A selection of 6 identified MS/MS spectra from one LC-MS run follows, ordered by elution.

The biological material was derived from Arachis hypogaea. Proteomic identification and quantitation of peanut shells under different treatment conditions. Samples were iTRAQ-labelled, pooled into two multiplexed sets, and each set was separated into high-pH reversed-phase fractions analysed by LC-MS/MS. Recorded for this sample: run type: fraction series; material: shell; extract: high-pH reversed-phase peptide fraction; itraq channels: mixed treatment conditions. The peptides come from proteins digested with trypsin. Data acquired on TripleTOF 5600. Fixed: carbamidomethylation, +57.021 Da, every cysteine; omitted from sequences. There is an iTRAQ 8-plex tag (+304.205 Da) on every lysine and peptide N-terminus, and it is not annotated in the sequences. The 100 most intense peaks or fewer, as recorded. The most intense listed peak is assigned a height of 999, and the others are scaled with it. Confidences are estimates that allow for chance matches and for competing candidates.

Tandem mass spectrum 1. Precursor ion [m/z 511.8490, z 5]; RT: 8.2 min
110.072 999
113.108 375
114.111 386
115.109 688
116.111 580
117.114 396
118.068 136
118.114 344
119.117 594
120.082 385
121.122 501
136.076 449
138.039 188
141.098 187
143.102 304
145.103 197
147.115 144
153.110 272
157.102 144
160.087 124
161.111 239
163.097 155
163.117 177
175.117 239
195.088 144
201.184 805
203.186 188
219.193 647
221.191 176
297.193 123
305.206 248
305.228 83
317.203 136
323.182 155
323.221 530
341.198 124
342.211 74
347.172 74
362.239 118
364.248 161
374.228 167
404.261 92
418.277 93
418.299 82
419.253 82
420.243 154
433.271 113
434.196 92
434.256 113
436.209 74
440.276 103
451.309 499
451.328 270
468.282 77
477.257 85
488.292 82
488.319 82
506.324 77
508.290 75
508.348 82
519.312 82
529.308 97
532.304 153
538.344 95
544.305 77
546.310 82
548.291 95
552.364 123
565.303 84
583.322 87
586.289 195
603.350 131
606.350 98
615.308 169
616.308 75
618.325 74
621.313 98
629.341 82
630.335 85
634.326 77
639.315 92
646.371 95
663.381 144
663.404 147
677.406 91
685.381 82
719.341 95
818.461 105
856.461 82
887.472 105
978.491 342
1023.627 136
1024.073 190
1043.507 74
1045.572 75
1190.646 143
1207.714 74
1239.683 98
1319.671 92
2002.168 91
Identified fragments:
- y1, 451.31
- y2, 552.36
- y6, 1043.51
- b1, 418.30
- b4, 818.46
- b5, 978.49
- b7, 1190.65
- b12^3, 586.29
- b13^3, 615.31
- imm(H), 110.07
- reporter ion, 113.11
- reporter ion, 114.11
- reporter ion, 115.11
- reporter ion, 116.11
- reporter ion, 117.11
- reporter ion, 118.11
- reporter ion, 119.12
- reporter ion, 121.12
Peptide candidates:
#1 LRDECIVQHGEDSCTK (0.99)

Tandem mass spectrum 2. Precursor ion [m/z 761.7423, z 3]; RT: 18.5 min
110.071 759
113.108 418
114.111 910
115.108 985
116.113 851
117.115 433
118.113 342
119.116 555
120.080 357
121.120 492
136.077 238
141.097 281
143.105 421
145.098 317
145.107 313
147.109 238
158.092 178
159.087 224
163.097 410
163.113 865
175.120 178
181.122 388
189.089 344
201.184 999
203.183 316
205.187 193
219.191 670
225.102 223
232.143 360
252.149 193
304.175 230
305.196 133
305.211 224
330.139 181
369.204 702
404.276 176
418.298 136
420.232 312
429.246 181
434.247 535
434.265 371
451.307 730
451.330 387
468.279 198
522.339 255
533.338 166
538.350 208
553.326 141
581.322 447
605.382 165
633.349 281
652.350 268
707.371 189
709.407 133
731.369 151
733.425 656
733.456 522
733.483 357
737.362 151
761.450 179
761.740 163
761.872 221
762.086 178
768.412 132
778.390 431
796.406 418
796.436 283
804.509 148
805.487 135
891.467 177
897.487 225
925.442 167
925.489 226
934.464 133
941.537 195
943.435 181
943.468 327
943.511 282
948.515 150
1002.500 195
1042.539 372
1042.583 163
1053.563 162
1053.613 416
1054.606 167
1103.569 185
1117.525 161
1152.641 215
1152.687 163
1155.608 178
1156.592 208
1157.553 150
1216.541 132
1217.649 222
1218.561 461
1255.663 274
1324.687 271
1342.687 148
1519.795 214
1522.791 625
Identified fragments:
- y1, 451.31
- y4, 733.46
- y6, 941.54
- y15^2, 925.49
- b1, 434.25
- b2, 581.32
- b3, 652.35
- b5, 796.41
- b6, 943.47
- b7, 1042.54
- b8, 1156.59
- b9, 1255.66
- b10, 1342.69
- b5-H2O, 778.39
- b10-H2O, 1324.69
- b11-H2O^2, 731.37
- a2, 553.33
- a5, 768.41
- p^3, 761.74
- imm(H), 110.07
- intact tag, 305.21
- reporter ion, 113.11
- reporter ion, 114.11
- reporter ion, 115.11
- reporter ion, 116.11
- reporter ion, 117.12
- reporter ion, 118.11
- reporter ion, 119.12
- reporter ion, 121.12
Peptide candidates:
#1 EFAGSFVNVSHAPNAK (0.99)

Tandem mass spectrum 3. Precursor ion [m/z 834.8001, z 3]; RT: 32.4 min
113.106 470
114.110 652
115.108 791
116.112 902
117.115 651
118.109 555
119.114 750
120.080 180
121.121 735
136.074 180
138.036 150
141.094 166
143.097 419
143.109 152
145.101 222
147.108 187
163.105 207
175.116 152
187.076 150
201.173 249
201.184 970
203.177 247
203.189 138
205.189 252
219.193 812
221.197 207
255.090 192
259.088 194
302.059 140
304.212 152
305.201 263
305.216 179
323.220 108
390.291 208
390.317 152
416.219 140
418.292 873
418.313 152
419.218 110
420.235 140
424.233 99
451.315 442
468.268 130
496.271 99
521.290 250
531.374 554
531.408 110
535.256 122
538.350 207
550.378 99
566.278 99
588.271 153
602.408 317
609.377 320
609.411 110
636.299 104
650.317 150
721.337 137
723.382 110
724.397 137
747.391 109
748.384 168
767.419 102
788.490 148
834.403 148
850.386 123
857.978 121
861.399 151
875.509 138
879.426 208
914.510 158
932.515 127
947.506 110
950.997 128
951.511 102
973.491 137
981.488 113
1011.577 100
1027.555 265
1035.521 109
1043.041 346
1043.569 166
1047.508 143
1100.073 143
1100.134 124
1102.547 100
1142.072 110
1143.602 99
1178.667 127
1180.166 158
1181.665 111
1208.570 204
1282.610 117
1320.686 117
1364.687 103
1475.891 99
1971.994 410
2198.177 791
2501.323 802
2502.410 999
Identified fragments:
- y1, 451.32
- y2, 538.35
- y3, 609.38
- y3^2, 305.20
- y4, 724.40
- y6, 1027.56
- y13^2, 857.98
- y15^2, 951.00
- y16, 1971.99
- y17^2, 1043.04
- b1, 418.29
- b2, 531.37
- b3, 602.41
- b5, 788.49
- b6, 875.51
- b7, 932.52
- b15^2, 947.51
- b7-H2O, 914.51
- a1, 390.29
- reporter ion, 113.11
- reporter ion, 114.11
- reporter ion, 115.11
- reporter ion, 116.11
- reporter ion, 117.12
- reporter ion, 118.11
- reporter ion, 119.11
- reporter ion, 121.12
Peptide candidates:
#1 LLAGESGITTIDRFDASK (0.90)

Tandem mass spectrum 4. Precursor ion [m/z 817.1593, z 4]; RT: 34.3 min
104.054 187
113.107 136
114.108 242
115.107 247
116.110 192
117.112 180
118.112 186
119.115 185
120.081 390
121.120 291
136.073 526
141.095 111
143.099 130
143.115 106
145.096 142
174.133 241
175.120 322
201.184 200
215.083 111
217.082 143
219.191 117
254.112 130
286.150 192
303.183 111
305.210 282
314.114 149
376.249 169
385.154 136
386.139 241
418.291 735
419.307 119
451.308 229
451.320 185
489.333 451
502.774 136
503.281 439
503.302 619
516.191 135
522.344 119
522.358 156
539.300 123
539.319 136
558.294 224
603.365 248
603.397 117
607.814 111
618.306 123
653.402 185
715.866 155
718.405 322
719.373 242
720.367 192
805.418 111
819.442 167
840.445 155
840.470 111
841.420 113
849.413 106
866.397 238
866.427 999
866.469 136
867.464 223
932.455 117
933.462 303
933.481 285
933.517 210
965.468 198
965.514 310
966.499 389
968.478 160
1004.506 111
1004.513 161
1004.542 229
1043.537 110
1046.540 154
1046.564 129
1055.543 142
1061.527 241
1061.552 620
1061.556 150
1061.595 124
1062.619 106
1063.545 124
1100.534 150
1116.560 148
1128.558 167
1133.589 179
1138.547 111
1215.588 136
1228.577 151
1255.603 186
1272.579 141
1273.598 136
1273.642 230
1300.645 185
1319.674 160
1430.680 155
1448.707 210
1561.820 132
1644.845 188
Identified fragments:
- y1, 451.32
- y2, 522.36
- y3, 653.40
- y7, 1055.54
- b1, 376.25
- b2, 539.32
- b4, 805.42
- b5, 933.48
- b6, 1046.56
- b7, 1133.59
- b9, 1319.67
- b10, 1448.71
- b11, 1561.82
- b14^2, 932.46
- y15-NH3^2, 965.47
- b7-NH3, 1116.56
- b7-H2O^2, 558.29
- b10-H2O^2, 715.87
- b12-H2O, 1644.85
- imm(M), 104.05
- imm(Y), 136.07
- reporter ion, 113.11
- reporter ion, 114.11
- reporter ion, 115.11
- reporter ion, 116.11
- reporter ion, 117.11
- reporter ion, 118.11
- reporter ion, 119.12
- reporter ion, 121.12
Peptide candidates:
#1 AYHEQLSVSEITNSAFEPSSMMAK (0.98)

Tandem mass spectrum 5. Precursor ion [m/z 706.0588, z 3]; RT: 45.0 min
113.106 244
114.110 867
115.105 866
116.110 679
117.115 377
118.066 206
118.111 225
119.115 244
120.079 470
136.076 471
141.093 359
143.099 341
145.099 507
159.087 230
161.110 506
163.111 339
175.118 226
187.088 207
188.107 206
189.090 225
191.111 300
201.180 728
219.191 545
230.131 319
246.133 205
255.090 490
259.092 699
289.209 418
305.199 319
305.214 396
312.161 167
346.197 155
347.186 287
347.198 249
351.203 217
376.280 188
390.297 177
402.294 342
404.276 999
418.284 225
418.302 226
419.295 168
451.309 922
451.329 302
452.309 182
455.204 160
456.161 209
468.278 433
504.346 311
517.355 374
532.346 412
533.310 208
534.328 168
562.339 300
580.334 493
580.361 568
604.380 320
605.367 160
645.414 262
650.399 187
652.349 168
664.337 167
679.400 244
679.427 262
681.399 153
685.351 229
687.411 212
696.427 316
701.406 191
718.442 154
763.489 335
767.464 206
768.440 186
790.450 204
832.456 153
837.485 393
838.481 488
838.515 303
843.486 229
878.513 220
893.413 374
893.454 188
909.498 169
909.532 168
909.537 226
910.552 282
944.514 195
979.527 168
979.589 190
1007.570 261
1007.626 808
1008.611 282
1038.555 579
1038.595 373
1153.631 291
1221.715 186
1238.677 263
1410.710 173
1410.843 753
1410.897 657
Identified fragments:
- y1, 451.31
- y2, 580.36
- y3, 679.43
- y5, 878.51
- y6, 979.59
- b1, 418.30
- b2, 517.36
- b4, 767.46
- b5, 838.48
- b6, 909.53
- b7, 1038.60
- b9, 1238.68
- y2-H2O, 562.34
- y4-NH3, 790.45
- a1, 390.30
- imm(Y), 136.08
- intact tag, 305.21
- reporter ion, 113.11
- reporter ion, 114.11
- reporter ion, 115.11
- reporter ion, 116.11
- reporter ion, 117.12
- reporter ion, 118.11
- reporter ion, 119.12
- y1 iso1, 452.31
Peptide candidates:
#1 LVSYAAEVTAQVEK (0.99)

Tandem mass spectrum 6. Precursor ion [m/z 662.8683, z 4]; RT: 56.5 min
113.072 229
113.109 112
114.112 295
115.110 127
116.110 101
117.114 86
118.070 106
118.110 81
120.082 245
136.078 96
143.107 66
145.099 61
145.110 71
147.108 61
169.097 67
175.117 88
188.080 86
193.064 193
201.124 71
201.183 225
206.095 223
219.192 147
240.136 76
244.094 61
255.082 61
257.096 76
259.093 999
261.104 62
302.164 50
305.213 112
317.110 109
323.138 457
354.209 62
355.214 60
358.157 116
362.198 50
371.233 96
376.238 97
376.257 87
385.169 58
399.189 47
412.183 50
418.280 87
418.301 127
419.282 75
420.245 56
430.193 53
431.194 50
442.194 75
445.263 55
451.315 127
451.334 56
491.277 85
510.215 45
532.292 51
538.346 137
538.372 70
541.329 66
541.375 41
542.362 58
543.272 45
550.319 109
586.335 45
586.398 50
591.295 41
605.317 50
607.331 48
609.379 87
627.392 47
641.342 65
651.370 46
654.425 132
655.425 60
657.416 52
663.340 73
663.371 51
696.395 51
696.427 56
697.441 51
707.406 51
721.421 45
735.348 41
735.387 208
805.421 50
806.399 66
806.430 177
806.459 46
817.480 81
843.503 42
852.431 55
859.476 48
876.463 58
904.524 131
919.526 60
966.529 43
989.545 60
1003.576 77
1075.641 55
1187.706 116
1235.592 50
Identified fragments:
- y1, 175.12
- y3, 371.23
- y6, 654.43
- y7, 817.48
- y8, 904.52
- y9, 1003.58
- y11, 1187.71
- b3, 550.32
- b4, 607.33
- b5, 735.39
- b6, 806.43
- b7, 919.53
- b11, 1235.59
- y3-NH3, 354.21
- b2-H2O, 445.26
- b3-H2O, 532.29
- imm(Y), 136.08
- reporter ion, 113.11
- reporter ion, 114.11
- reporter ion, 115.11
- reporter ion, 116.11
- reporter ion, 117.11
- reporter ion, 118.11
- y6 iso1, 655.43
Peptide candidates:
#1 ASSGQAISGGDLIIAVSYLGIPVR (0.99)